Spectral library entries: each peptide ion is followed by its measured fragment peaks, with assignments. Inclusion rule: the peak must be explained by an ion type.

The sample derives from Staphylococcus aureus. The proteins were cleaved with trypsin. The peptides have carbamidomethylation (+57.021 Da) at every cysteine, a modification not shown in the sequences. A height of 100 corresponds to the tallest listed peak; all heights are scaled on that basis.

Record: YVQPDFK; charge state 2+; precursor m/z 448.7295
> 70.066 7 Imm-P
> 72.081 17 Imm-V
> 84.045 7 Imm-Q-NH3
> 84.081 6 Imm-K-NH3
> 88.040 2 Imm-D
> 101.071 21 Imm-Q
> 120.081 8 Imm-F
> 129.102 12 y1-H2O
> 130.087 3 y1-NH3
> 136.076 100 Imm-Y
> 147.113 11 y1
> 213.087 6 internal PD
> 228.134 6 internal VQ
> 235.144 83 a2
> 245.128 1 b2-H2O
> 263.139 13 b2
> 276.171 3 y2-H2O
> 294.181 41 y2
> 308.658 5 y5-H2O++
> 341.146 2 internal QPD
> 360.156 4 internal PDF
> 391.198 5 b3
> 409.209 6 y3
> 488.217 3 internal QPDF
> 506.261 28 y4
> 616.310 15 y5-H2O
> 617.297 23 y5-NH3
> 634.320 5 y5
> 733.389 4 y6
Reliability: 99%

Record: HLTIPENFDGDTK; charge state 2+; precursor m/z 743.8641
> 110.072 57 Imm-H
> 129.102 57 y1-H2O
> 130.086 11 y1-NH3
> 147.113 34 y1
> 223.155 62 a2
> 248.161 29 y2
> 251.150 100 b2
> 352.198 27 b3
> 420.209 17 y4
> 447.272 16 b4-H2O
> 465.281 12 b4
> 1022.444 85 y9
> 1135.526 14 y10
> 1236.570 50 y11
Reliability: 99%